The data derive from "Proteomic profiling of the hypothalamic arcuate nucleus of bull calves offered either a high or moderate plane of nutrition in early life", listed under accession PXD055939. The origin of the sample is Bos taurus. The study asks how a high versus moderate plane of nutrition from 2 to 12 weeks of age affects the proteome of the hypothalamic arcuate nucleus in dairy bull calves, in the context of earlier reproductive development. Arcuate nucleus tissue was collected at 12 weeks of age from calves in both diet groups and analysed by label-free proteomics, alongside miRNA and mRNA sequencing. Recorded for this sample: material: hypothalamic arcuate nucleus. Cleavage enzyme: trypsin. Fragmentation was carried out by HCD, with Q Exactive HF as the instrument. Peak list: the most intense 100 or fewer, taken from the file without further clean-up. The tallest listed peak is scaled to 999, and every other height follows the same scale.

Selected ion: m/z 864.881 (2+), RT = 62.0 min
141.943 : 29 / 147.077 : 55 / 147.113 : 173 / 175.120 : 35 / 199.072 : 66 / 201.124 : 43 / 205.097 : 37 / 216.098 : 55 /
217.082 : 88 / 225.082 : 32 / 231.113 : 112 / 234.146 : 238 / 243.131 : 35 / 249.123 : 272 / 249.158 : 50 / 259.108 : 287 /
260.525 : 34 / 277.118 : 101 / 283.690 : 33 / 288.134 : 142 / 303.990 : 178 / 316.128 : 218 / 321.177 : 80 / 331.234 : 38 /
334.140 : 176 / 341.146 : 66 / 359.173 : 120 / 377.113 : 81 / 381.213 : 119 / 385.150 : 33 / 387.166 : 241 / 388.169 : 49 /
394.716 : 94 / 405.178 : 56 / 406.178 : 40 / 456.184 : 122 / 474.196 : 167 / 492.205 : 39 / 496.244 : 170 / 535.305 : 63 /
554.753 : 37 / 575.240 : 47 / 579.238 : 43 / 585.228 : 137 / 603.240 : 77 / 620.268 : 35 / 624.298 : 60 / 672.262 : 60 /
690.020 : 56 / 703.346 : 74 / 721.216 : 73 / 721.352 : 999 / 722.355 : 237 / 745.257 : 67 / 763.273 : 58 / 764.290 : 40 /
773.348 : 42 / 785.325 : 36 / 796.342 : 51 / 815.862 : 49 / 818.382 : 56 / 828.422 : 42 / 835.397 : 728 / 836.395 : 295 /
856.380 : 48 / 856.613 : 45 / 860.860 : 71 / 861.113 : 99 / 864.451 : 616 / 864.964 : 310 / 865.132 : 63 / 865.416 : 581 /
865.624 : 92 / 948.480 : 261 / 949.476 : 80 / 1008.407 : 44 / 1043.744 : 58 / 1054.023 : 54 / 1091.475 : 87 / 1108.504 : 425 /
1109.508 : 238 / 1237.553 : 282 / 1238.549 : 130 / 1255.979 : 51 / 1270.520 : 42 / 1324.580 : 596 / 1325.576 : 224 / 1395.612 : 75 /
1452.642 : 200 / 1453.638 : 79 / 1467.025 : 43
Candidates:
  EFGASEC[Carbamidomethyl]INPQDFSK	near certain, 99%
Modifications: carbamidomethylation on C7
Matched intensity: 65%
Bond coverage: 13 of 14
Observed mass: 1727.747 Da
Labelled peaks: 147.113 [y1], 199.072 [int SE-H2O], 205.097 [int FG], 216.098 [int GAS], 217.082 [int SE], 234.146 [y2], 249.123 [a2], 259.108 [b2-H2O], 277.118 [b2], 316.128 [b3-H2O], 334.140 [b3], 341.146 [int PQD], 377.113 [int SEC[Carbamidomethyl]], 381.213 [y3], 387.166 [b4-H2O], 388.169 [b4-H2O+i], 405.178 [b4], 474.196 [b5-H2O], 492.205 [b5], 496.244 [y4], 554.753 [y9²⁺], 603.240 [b6-H2O], 624.298 [y5], 703.346 [y6-H2O], 721.352 [y6], 722.355 [y6+i], 763.273 [b7-H2O], 835.397 [y7], 836.395 [y7+i], 948.480 [y8], 949.476 [y8+i], 1008.407 [b9], 1091.475 [y9-NH3], 1108.504 [y9], 1109.508 [y9+i], 1237.553 [y10], 1238.549 [y10+i], 1324.580 [y11], 1325.576 [y11+i], 1395.612 [y12], 1452.642 [y13], 1453.638 [y13+i]